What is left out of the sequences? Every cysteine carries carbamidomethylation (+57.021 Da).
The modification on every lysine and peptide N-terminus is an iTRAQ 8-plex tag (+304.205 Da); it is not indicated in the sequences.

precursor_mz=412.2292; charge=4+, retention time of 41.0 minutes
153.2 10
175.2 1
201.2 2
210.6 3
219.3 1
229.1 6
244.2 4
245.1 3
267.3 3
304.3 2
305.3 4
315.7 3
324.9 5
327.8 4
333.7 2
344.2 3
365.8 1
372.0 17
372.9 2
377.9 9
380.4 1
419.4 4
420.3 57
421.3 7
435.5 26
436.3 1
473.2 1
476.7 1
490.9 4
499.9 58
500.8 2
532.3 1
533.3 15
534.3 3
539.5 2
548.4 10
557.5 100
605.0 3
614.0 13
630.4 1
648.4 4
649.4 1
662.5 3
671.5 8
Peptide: DIDEDFKR
P(correct): 0.99
Modified residues: only the fixed ones | Theoretical neutral mass: 1644.8933 Da | Error: -3.4 ppm | Intensity explained: 78% | Bond coverage: 6 of 7 | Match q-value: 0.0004 | Observed mass: 1644.888 Da | Residues whose order the peaks leave open: K7-R8
Peak annotations:
mz,ion
304.3,y2 2+
372.0,y6 3+
377.9,y3 2+
420.3,b1
421.3,b1 M+1
435.5,y4 2+
499.9,y5 2+
533.3,b2
534.3,b2 M+1
548.4,y6-H2O 2+
557.5,y6 2+
614.0,y7 2+
648.4,b3
649.4,b3 M+1

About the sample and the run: Taxonomy: Rattus rattus. Experimental condition: material: INS-1E insulinoma cells; strain: INS-1E. The digesting enzyme was trypsin. Fragmentation: CID; instrument: LTQ Orbitrap Velos. Fragment tolerance: 0.5 m/z.